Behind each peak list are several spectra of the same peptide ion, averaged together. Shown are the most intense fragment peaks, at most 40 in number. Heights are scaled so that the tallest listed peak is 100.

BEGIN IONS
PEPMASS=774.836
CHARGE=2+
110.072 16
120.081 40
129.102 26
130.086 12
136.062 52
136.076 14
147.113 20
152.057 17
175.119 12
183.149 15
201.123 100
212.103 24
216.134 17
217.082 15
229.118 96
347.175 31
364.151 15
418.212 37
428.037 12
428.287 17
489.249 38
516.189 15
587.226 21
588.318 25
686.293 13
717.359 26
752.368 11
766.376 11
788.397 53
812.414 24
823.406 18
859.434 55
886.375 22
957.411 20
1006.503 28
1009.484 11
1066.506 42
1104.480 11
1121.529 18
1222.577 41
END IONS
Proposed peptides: {"VETDFAAEVAAMS(ph)K": "99%"}
Elemental formula: C63H102N15O26PS
Matched intensity: 72%
Bond coverage: 7 of 13
Species: Escherichia coli
Order not shown by the fragments: V1-E2, T3-F5, A7-E8, A11-S13
Interpreted peaks: 120.08 [immonium F], 129.10 [y1-H2O], 130.09 [y1-NH3], 147.11 [y1], 201.12 [a2], 216.13 [y2-H3PO4], 217.08 [internal-TD], 229.12 [b2], 347.18 [y3-H3PO4], 364.15 [internal-TDF], 418.21 [y4-H3PO4], 489.25 [y5-H3PO4], 516.19 [y4], 587.23 [y5], 588.32 [y6-H3PO4], 686.29 [y6], 717.36 [y7-H3PO4], 788.40 [y8-H3PO4], 859.43 [y9-H3PO4], 886.38 [y8], 957.41 [y9], 1006.50 [y10-H3PO4], 1121.53 [y11-H3PO4], 1222.58 [y12-H3PO4]

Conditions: This one is from Escherichia coli. Dissociation method: HCD.